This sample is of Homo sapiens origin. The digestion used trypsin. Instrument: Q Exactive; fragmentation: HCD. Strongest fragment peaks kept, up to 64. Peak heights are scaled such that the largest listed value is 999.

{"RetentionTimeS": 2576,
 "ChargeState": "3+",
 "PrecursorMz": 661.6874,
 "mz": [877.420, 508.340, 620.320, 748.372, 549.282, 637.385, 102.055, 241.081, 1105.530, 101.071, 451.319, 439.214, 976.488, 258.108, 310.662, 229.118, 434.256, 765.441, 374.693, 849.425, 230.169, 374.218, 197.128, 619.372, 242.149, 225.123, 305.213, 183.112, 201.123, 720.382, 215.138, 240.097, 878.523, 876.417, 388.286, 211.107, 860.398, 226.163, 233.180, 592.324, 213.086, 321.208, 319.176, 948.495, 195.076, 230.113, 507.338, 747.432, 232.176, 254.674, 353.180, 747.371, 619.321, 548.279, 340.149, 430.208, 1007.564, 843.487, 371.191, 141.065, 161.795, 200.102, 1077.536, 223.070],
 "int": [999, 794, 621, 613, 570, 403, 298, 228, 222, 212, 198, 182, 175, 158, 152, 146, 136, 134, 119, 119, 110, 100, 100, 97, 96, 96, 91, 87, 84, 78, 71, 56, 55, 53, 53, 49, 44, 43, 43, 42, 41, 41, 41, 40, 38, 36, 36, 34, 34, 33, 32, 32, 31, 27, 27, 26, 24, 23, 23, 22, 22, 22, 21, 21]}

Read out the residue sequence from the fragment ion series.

In neutral form, the 3+ precursor at m/z 661.6874 has a mass of 1982.040 Da.

y series | from C-terminus | start H2O + H+ (19.018):
y1 451.319: +432.301 = K(+304.21)
y2 508.340: +57.021 = G
y3 637.385: +129.045 = E
y4 765.441: +128.056 = Q
y5 878.523: +113.082 = L/I
y6 1007.564: +129.041 = E
MH+ - last y ion: 975.48 = a gap, not read here

The b series is read from the N-terminus and starts from a proton (1.007):
b1 434.256: +433.249 = E with the terminal +304.21
b2 549.282: +115.026 = D
b3 620.320: +71.038 = A
b4 748.372: +128.052 = Q
b5 877.420: +129.048 = E
b6 976.488: +99.068 = V
b7 1105.530: +129.042 = E

We match the spectrum to (tmtpro)-EDAQEVELQEGK(tmtpro), calculated mass 1982.045 Da. Note that the steps do not separate L from I.

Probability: 99%
Annotated peaks:
* 101.071 = immonium Q
* 102.055 = immonium E
* 200.102 = int. AQ
* 201.123 = int. EV-CO
* 211.107 = int. EV-H2O
* 226.163 = y1++
* 229.118 = int. EV
* 230.113 = int. QE-CO
* 240.097 = int. QE-H2O
* 242.149 = int. LQ
* 254.674 = y2++
* 258.108 = int. QE
* 305.213 = cleaved tag
* 353.180 = int. ELQ-H2O
* 371.191 = int. ELQ
* 374.218 = y4-H2O++
* 434.256 = b1+
* 451.319 = y1+
* 508.340 = y2+
* 549.282 = b2+
* 592.324 = a3+
* 619.372 = y3-H2O+
* 620.320 = b3+
* 637.385 = y3+
* 720.382 = a4+
* 747.432 = y4-H2O+
* 748.372 = b4+
* 765.441 = y4+
* 849.425 = a5+
* 860.398 = b5-NH3+
* 877.420 = b5+
* 878.523 = y5+
* 948.495 = a6+
* 976.488 = b6+
* 1007.564 = y6+
* 1077.536 = a7+
* 1105.530 = b7+